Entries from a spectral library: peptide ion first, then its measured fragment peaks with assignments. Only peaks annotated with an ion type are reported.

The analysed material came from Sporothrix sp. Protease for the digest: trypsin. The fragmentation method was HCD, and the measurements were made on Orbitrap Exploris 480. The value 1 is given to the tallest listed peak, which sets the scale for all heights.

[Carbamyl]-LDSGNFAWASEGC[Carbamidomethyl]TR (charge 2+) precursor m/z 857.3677
244.129 = 1.000 [a2]
780.328 = 0.792 [y7]
966.403 = 0.788 [y8]
133.043 = 0.667 [C(cam) immonium]
1037.446 = 0.649 [y9]
129.102 = 0.593 [a1]
709.289 = 0.522 [y6]
120.081 = 0.446 [F immonium]
175.119 = 0.328 [y1]
677.289 = 0.307 [b6]
493.218 = 0.265 [y4]
1184.517 = 0.244 [y10]
157.097 = 0.224 [b1]
Reliability: probable, 85%